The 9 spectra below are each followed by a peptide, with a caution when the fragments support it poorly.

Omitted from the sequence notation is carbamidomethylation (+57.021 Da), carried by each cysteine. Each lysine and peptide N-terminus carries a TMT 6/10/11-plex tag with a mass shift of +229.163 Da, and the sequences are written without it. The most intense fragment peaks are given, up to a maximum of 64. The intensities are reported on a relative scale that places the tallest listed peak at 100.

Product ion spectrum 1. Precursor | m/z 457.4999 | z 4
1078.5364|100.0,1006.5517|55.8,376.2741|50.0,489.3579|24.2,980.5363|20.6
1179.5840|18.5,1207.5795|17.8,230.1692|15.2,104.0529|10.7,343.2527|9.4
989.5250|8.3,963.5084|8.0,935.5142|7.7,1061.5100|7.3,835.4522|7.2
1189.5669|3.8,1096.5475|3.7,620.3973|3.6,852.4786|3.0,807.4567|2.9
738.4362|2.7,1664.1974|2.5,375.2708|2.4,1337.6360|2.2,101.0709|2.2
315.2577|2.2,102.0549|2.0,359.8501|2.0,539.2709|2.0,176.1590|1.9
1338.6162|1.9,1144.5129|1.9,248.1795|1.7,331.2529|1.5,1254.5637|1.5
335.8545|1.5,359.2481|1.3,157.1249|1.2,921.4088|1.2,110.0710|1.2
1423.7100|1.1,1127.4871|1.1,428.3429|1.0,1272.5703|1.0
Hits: unidentified

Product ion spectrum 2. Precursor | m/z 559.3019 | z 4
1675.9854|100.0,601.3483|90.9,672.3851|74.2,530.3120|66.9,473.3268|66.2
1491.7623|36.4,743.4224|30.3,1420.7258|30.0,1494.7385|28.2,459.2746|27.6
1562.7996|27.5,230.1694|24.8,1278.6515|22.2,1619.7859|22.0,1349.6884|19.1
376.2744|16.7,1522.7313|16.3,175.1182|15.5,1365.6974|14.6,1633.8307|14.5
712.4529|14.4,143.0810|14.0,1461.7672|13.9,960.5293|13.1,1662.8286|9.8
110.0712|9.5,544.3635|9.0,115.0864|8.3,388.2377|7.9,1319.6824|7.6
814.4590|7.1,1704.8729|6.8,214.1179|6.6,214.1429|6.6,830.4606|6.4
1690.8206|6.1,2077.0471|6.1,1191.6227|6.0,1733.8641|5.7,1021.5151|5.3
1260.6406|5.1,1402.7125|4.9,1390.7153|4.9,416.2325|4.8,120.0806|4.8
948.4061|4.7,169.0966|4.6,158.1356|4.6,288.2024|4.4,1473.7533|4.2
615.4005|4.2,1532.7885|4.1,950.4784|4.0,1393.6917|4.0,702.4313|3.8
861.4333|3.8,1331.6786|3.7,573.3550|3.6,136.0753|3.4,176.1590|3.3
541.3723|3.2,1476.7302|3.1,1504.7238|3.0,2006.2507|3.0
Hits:
  SAAAAAAAAASAVAAEPAAPK with a calcium ion in place of two protons (+37.947 Da); the site is not settled | strong, 90%
Explained peaks:
115.0864 internal AA-CO
143.0810 internal AA
169.0966 internal PA
214.1179 internal AAA
230.1694 whole tag
376.2744 y1+
388.2377 b2+
459.2746 b3+
473.3268 y2+
530.3120 b4+
544.3635 y3+
573.3550 a5+
601.3483 b5+
615.4005 y4+
672.3851 b6+
712.4529 y5+
743.4224 b7+
814.4590 b8+
861.4333 y6-H2O+
950.4784 y7+
1021.5151 y8+
1191.6227 y10+
1260.6406 y11-H2O+
1278.6515 y11+
1331.6786 y12-H2O+
1349.6884 y12+
1402.7125 y13-H2O+
1420.7258 y13+
1473.7533 y14-H2O+
1491.7623 y14+
1494.7385 a16+
1504.7238 b16-H2O+
1522.7313 b16+
1562.7996 y15+
1619.7859 b17+
1633.8307 y16+
1662.8286 a18+
1690.8206 b18+
1704.8729 y17+

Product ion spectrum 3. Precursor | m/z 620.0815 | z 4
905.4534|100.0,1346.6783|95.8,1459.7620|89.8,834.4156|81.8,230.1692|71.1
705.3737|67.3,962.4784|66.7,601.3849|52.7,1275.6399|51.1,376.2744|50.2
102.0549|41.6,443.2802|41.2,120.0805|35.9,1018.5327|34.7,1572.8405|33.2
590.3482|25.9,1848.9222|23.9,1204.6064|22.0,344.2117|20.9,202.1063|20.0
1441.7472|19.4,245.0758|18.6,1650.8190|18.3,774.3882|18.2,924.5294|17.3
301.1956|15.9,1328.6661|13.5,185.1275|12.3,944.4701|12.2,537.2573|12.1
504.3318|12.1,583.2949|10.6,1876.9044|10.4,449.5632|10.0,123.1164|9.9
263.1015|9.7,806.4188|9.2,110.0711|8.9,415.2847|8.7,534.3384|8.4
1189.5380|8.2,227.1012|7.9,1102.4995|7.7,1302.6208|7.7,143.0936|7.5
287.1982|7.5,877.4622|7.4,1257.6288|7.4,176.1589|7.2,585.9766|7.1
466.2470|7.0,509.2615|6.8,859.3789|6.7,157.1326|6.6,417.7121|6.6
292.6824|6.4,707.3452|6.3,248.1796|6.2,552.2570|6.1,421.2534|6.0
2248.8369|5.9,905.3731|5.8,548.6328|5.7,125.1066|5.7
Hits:
  NVFDEAILAALEPPEPQK, carrying a calcium ion in place of two protons (+37.947 Da) at an undetermined site | strong, 90%
Explained peaks:
102.0549 immonium E
120.0805 immonium F
157.1326 internal AI-CO
185.1275 internal AI
227.1012 internal PE
230.1692 whole tag
245.0758 internal DE
263.1015 internal FD
292.6824 y3-NH3++
301.1956 y3++
344.2117 b1+
376.2744 y1+
415.2847 a2+
443.2802 b2+
504.3318 y2+
537.2573 y7-H2O++
590.3482 b3+
601.3849 y3+
705.3737 b4+
806.4188 a5+
834.4156 b5+
877.4622 a6+
905.4534 b6+
924.5294 y6+
944.4701 y15++
1018.5327 b7+
1204.6064 y8+
1257.6288 y9-H2O+
1275.6399 y9+
1328.6661 y10-H2O+
1346.6783 y10+
1441.7472 y11-H2O+
1459.7620 y11+
1572.8405 y12+
1650.8190 b13+
1848.9222 a15+
1876.9044 b15+

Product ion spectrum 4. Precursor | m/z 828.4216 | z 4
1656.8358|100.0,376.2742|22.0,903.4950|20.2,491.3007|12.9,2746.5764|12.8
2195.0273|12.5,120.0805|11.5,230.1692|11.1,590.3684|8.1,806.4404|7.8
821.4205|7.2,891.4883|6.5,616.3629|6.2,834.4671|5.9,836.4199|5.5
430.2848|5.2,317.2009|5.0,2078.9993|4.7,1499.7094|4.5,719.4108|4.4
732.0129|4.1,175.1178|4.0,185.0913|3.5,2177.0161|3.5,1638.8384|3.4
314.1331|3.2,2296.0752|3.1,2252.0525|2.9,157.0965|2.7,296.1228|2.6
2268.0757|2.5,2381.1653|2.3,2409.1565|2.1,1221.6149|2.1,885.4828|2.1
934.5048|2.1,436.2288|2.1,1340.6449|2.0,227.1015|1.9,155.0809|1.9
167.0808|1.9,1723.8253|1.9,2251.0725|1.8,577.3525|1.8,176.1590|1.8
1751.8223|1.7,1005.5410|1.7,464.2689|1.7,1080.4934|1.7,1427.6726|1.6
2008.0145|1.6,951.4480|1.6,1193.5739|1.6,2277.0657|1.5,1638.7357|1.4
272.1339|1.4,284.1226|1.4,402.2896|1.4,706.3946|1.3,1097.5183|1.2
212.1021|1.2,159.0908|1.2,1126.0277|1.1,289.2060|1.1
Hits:
  SIWAFGPENTGPNILVDDTLPSEVDK plus a potassium ion in place of a proton (+37.956 Da), site not determined | strong, 90%
Explained peaks:
120.0805 immonium F
159.0908 immonium W
230.1692 whole tag
289.2060 a1+
296.1228 internal PSE-H2O
314.1331 internal PSE
317.2009 b1+
376.2742 y1+
402.2896 a2+
430.2848 b2+
491.3007 y2+
590.3684 y3+
616.3629 b3+
719.4108 y4+
806.4404 y5+
834.4671 b5+
885.4828 y6-H2O+
891.4883 b6+
903.4950 y6+
1638.7357 b13+
1723.8253 a14+
1751.8223 b14+
2078.9993 b17+
2177.0161 b18-NH3+
2277.0657 b19-H2O+

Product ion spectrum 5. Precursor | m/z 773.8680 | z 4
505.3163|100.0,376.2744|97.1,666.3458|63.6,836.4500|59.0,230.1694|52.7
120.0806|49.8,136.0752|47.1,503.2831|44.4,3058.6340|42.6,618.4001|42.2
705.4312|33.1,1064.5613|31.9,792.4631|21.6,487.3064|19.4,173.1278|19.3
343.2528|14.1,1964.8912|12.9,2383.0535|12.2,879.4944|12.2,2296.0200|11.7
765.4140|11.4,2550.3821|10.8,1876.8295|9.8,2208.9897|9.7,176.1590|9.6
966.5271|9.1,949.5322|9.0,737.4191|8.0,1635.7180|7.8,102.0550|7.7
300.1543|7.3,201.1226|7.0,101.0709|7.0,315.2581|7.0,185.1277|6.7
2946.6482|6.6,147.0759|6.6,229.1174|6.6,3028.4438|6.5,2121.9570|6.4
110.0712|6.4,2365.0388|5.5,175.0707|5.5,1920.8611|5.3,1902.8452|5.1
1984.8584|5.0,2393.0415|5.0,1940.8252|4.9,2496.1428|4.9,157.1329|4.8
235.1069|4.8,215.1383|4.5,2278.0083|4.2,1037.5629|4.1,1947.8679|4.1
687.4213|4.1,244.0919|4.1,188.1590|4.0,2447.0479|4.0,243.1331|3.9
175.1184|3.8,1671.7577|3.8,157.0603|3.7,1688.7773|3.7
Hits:
  LCYVALDFEQEM[Oxidation]TTAASSSSLEK and a calcium ion in place of two protons (+37.947 Da), position not fixed by the fragments | strong, 90%
Explained peaks:
101.0709 immonium Q
102.0550 immonium E
120.0806 immonium F
136.0752 immonium Y
147.0759 internal SS-CO
157.0603 internal SS-H2O
157.1329 internal AL-CO
173.1278 internal SL-CO
175.0707 internal SS
185.1277 internal AL
201.1226 internal SL
215.1383 internal LE-CO
229.1174 internal LD
230.1694 whole tag
243.1331 internal LE
300.1543 internal ALD
315.2581 a1+
343.2528 b1+
376.2744 y1+
487.3064 y2-H2O+
503.2831 b2+
505.3163 y2+
618.4001 y3+
666.3458 b3+
687.4213 y4-H2O+
705.4312 y4+
737.4191 a4+
765.4140 b4+
792.4631 y5+
836.4500 b5+
879.4944 y6+
949.5322 b6+
966.5271 y7+
1037.5629 y8+
1064.5613 b7+
1635.7180 b11+
1688.7773 y14-CH4SO+
1920.8611 b14-CH4SO+
1964.8912 y16-CH4SO+
1984.8584 b14+

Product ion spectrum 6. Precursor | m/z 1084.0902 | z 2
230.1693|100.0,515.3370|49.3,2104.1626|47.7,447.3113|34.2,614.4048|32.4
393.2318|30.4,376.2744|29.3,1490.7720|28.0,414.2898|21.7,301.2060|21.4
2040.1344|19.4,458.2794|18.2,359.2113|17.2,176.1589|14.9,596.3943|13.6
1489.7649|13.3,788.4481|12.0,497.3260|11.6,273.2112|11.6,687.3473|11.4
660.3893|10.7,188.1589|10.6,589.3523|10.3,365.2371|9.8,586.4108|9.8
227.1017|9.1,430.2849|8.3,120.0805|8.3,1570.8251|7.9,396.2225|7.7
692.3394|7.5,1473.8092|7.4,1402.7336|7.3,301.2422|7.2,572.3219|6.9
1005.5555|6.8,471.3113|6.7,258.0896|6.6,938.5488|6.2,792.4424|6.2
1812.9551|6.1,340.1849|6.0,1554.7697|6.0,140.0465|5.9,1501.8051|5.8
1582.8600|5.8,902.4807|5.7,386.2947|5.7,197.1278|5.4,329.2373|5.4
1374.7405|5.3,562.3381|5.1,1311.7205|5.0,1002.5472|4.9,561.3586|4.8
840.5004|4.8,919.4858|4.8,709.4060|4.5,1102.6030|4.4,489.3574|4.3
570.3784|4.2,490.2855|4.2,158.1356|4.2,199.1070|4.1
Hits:
  ALTVPELTQQ[Deamidated]M[Oxidation]FDAK | weak, 50%
  ALTVPELTQ[Deamidated]QM[Oxidation]FDAK | weak, 45%
The doubt is over which residue is modified.
Explained peaks (first sequence):
120.0805 immonium F
230.1693 whole tag
273.2112 a1+
301.2060 b1+
340.1849 internal PEL
376.2744 y1+
386.2947 a2+
414.2898 b2+
430.2849 y2-NH3+
447.3113 y2+
497.3260 b3-H2O+
515.3370 b3+
562.3381 y3+
586.4108 a4+
596.3943 b4-H2O+
614.4048 b4+
709.4060 y4+
792.4424 y5-CH4SO+
840.5004 b6+
1311.7205 b10+
1489.7649 y11-CH4SO+

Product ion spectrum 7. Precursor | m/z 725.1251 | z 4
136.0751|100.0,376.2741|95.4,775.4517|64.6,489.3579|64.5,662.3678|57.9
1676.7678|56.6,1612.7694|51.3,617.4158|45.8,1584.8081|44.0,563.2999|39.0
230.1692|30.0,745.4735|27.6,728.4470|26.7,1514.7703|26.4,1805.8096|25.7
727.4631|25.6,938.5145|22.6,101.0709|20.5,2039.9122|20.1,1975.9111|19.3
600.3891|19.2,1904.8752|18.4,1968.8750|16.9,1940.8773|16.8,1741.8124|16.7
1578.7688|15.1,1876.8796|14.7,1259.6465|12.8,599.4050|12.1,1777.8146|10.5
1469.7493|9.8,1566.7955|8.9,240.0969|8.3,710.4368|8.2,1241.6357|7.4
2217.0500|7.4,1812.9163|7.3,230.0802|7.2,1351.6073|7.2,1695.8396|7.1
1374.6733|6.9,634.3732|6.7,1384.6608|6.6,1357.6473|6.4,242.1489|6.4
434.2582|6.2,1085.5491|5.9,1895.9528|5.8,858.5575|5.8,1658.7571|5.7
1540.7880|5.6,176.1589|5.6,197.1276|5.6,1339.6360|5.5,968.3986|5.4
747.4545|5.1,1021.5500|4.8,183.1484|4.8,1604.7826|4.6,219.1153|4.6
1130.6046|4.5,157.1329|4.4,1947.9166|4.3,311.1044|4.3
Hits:
  GFEVLYM[Oxidation]VEPIDEYAIQQLK plus a potassium ion in place of a proton (+37.956 Da), site not determined | strong, 90%
Explained peaks:
101.0709 immonium Q
136.0751 immonium Y
230.1692 whole tag
242.1489 internal IQ
311.1044 internal YM[Oxidation]
376.2741 y1+
434.2582 b2+
489.3579 y2+
563.2999 b3+
599.4050 y3-H2O+
600.3891 y3-NH3+
617.4158 y3+
634.3732 a4+
662.3678 b4+
727.4631 y4-H2O+
728.4470 y4-NH3+
745.4735 y4+
747.4545 a5+
775.4517 b5+
858.5575 y5+
938.5145 b6+
1021.5500 b7-CH4SO+
1085.5491 b7+
1357.6473 y9-NH3+
1374.6733 y9+
1469.7493 y10-H2O+
1566.7955 y11-H2O+
1584.8081 y11+
1612.7694 b12-CH4SO+
1658.7571 b12-H2O+
1676.7678 b12+
1695.8396 y12-H2O+
1741.8124 b13-CH4SO+
1777.8146 a13+
1805.8096 b13+
1812.9163 y13+
1895.9528 y14-CH4SO+
1904.8752 b14-CH4SO+
1940.8773 a14+
1968.8750 b14+
1975.9111 b15-CH4SO+
2039.9122 b15+
2217.0500 b17-CH4SO+

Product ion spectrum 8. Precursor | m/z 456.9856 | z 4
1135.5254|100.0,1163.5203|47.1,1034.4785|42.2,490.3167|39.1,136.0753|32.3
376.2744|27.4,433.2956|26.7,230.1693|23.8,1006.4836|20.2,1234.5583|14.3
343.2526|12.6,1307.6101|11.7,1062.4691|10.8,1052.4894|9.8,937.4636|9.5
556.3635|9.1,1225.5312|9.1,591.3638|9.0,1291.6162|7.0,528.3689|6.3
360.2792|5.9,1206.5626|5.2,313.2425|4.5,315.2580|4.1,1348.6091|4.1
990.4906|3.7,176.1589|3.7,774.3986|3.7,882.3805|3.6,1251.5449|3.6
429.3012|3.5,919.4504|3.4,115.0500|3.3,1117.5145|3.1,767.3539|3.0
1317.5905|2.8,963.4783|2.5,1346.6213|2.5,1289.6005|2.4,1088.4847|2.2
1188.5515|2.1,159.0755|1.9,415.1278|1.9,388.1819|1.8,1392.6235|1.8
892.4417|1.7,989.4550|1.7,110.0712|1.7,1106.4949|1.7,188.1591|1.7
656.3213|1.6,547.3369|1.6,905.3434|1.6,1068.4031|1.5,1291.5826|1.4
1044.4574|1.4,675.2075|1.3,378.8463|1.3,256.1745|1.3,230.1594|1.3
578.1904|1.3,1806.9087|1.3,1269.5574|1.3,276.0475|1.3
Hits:
  INVYYNEATGGK plus a calcium ion in place of two protons (+37.947 Da), site not determined | strong, 90%
Explained peaks:
115.0500 internal GG
136.0753 immonium Y
159.0755 internal TG
230.1693 whole tag
315.2580 a1+
343.2526 b1+
376.2744 y1+
429.3012 a2+
433.2956 y2+
490.3167 y3+
528.3689 a3+
556.3635 b3+
591.3638 y4+
1088.4847 y8-H2O+
1106.4949 y8+
1135.5254 a7+
1163.5203 b7+
1206.5626 a8+
1234.5583 b8+
1251.5449 y9-H2O+
1269.5574 y9+
1317.5905 b9-H2O+
1392.6235 b10+

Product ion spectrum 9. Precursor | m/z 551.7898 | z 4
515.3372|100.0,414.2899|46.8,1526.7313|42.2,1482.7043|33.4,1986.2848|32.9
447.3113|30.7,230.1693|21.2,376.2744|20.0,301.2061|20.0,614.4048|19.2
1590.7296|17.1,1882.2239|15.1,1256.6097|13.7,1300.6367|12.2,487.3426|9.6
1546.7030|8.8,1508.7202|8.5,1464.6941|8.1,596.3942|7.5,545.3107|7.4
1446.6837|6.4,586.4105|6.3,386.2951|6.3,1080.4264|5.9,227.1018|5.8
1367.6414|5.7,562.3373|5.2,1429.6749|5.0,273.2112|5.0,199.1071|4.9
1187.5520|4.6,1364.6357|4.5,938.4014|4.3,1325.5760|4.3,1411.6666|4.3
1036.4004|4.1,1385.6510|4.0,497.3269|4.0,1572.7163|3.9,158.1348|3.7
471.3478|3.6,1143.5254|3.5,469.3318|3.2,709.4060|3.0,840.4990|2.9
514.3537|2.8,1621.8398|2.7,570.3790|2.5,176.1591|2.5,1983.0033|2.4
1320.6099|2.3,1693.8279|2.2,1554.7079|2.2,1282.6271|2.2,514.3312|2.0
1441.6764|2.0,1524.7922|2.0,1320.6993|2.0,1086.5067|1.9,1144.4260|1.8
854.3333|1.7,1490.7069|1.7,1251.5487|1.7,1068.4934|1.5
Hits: none found

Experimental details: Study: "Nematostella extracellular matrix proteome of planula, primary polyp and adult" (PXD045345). Taxonomy: Nematostella vectensis. Sample conditions: material: decellularized mesoglea (extracellular matrix). Protein digestion was performed with trypsin. These spectra were measured on Q Exactive.